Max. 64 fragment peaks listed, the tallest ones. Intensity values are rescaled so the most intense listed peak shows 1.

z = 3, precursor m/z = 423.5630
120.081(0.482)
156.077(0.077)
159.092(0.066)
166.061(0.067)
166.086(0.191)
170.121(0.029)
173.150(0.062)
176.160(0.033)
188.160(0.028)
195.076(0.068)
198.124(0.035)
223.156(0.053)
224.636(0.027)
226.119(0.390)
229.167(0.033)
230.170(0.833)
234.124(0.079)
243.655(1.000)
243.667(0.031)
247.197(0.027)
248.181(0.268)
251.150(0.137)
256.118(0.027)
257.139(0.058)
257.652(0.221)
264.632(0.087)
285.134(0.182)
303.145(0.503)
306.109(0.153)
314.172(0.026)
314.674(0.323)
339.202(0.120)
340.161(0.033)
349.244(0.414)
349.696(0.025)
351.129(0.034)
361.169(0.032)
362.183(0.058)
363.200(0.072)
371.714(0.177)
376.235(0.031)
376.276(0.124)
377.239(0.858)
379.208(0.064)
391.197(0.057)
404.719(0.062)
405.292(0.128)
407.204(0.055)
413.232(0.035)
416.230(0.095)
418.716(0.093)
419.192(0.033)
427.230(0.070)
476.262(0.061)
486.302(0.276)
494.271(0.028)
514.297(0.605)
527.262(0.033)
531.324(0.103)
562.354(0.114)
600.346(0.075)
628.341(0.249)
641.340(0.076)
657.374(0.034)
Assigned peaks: 166.086 y1, 303.145 y2, 416.230 y3, 641.340 y5, 377.239 b1, 514.297 b2, 257.652 b2++, 628.341 b3, 314.674 b3++, 363.200 b4++, 427.230 b5++, 285.134 y2-H2O, 527.262 y4-NH3, 418.716 b5-NH3++, 349.244 a1, 486.302 a2, 600.346 a3, 198.124 internal-PQ-CO, 223.156 internal-IH-CO, 226.119 internal-PQ, 251.150 internal-IH, 339.202 internal-PQI, 340.161 internal-NPQ, 379.208 internal-QIH, 476.262 internal-PQIH, 120.081 imm. F, 230.170 whole tag
Putative peptide: [+229.1629]-FHNPQIHF (99%)
Mods: a TMT 6/10/11-plex tag on the N-terminus
Elemental formula: C58[13C]4H86N15[15N]O13
Theoretical neutral mass: 1267.6665 Da
Mass error: +0.5 ppm
Source protein: Cadherin-1 (CDH1, P12830)
Location: 91-98
Measured neutral mass: 1267.667 Da
Order not shown by the fragments: none

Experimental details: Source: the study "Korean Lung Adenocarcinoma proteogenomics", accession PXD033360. Organism of origin: Homo sapiens. Recorded for this sample: material: lung tissue; clinical group: never-smoker lung adenocarcinoma without EGFR or ALK alteration; extract: tryptic peptides, high-pH reversed-phase fraction, global proteome; fraction: 8. The protease used was trypsin. The instrument in this experiment was Q Exactive; ions were fragmented by HCD.